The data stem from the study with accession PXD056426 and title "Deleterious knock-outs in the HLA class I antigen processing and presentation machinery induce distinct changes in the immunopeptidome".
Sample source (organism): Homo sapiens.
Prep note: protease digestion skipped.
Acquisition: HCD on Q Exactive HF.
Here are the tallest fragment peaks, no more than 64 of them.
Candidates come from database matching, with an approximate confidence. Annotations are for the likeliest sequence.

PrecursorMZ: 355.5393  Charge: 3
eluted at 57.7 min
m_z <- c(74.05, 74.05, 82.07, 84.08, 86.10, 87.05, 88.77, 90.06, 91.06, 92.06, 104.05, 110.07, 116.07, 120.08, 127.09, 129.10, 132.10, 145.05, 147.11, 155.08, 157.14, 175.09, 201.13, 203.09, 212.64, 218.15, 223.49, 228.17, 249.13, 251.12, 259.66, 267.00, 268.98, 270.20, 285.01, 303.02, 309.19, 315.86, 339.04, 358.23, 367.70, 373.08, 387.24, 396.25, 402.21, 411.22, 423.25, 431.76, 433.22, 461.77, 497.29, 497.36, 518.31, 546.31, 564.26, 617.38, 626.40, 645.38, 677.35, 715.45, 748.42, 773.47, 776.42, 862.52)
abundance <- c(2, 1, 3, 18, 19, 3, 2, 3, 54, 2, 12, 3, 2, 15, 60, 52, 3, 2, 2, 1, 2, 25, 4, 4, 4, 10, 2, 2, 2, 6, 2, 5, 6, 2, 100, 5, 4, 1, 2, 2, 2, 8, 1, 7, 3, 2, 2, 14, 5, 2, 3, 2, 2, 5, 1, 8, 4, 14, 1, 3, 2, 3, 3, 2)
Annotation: 90.06: y1 +A; 218.15: y2 +K; 715.45: y6; 358.23: y6++; 862.52: y7 +F; 431.76: y7++; 497.29: y8++ +M; 203.09: b2 +AM; 201.13: y2-NH3; 423.25: y7-NH3++; 175.09: a2; 433.22: internal-FER; 497.36: internal-RIVK; 546.31: internal-FERI; 564.26: internal-MFER; 84.08: imm(K-NH3); 86.10: imm(L/I); 104.05: imm(M); 120.08: imm(F)
Proposed peptide: AMFERIVKA - firm, 99%
Mods: none; Precursor mass error: +10.5 ppm; Cleavages seen: 5 of 8; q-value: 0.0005; Measured neutral mass: 1063.596 Da